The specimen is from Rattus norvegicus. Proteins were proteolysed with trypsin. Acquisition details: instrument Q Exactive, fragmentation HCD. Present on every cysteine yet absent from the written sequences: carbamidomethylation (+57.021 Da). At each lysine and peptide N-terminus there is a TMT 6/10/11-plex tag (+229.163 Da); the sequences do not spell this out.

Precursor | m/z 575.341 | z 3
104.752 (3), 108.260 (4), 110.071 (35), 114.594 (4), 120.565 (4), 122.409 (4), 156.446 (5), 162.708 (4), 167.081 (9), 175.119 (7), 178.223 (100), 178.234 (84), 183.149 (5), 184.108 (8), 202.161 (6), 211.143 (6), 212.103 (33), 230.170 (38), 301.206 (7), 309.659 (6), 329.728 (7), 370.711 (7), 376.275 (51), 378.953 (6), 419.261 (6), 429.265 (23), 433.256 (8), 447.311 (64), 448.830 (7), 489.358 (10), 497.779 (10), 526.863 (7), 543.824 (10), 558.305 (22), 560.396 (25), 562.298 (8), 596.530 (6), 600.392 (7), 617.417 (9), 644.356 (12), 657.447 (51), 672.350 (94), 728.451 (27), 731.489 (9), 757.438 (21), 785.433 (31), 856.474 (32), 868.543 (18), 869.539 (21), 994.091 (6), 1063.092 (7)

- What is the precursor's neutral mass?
  A neutral mass of 1723.001 Da follows from (m/z − 1.00728) × 3.

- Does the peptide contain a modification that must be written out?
  No modification to report.

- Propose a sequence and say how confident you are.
  AQENIAPNPLAK (prob. 99%)

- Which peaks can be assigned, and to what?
  672.350,b_4+
447.311,y_2+
376.275,y_1+
657.447,y_4+
230.170,intact tag
212.103,PN internal
856.474,b_6+
785.433,b_5+
560.396,y_3+
429.265,b_2+
558.305,b_3+
757.438,a_5+
868.543,y_6+
644.356,a_4+
184.108,PN-CO internal
301.206,b_1+
211.143,PL internal
183.149,PL-CO internal

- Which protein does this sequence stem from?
  Protein OSCP1 (Oscp1, Q4QQS3), residues 272 to 283.

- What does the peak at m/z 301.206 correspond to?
  Identity of m/z 301.206: b_1+ - the first residue (A), charge 1+.

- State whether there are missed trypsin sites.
  Missed cleavages: none.

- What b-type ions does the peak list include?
  b1, b2, b3, b4, b5 and b6.